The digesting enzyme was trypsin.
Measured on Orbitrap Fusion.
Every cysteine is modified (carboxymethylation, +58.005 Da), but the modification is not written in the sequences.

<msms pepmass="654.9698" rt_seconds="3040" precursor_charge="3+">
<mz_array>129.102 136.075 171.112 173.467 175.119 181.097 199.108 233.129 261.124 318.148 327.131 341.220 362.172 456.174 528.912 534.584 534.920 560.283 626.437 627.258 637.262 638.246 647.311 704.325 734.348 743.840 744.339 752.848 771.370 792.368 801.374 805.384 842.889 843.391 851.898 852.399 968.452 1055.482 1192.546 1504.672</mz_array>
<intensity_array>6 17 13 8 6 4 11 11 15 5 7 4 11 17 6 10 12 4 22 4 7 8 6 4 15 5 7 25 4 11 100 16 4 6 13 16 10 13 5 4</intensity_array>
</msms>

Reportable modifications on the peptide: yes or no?
None.

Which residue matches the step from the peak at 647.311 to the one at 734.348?
Observed difference: 87.037. Matching residue: serine (S). Residue mass: 87.032.

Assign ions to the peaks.
175.119: y1
560.283: y5
647.311: y6
734.348: y7
805.384: y8
968.452: y9
1055.482: y10
1192.546: y11
704.325: y13^2
1504.672: y14
752.848: y14^2
801.374: y15^2
534.584: y15^3
851.898: y16^2
261.124: b2
362.172: b3
771.370: b7
743.840: y14-18^2
744.339: y14-17^2
792.368: y15-18^2
842.889: y16-18^2
843.391: y16-17^2
233.129: a2
171.112: PT-28 internal
181.097: PT-18 internal
199.108: PT internal
136.075: immonium Y
534.920: y15^3 13C
852.399: y16^2 13C

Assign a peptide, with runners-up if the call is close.
YPTPPSQHSYASSNAAER 99%